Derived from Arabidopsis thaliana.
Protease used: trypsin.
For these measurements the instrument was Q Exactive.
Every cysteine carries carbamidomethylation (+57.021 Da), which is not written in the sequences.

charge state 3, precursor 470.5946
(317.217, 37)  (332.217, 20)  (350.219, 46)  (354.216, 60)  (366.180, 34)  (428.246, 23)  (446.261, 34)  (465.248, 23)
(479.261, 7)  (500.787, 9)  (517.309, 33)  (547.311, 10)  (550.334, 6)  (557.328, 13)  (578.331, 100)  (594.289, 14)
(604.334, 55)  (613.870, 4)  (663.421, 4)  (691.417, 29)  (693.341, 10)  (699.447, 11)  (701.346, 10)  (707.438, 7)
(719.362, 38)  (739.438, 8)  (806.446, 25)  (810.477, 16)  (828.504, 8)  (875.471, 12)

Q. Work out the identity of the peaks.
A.
y3 +IGK: 317.217
y4 +E: 446.261
y6 +SA: 604.334
y7 +D: 719.362
b3 +IVH: 350.219
b5 +ID: 578.331
b6 +I: 691.417
b7 +D: 806.446
y4-H2O: 428.246
y7-H2O: 701.346
b8-H2O: 875.471
a5: 550.334
a6: 663.421
internal HID: 366.180
internal VHID: 465.248
internal HIDI: 479.261

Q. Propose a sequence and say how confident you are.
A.
  IVHIDIDSAEIGK (firm, 99%)

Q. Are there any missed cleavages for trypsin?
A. The peptide contains none.

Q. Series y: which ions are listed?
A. y3, y4, y6 and y7.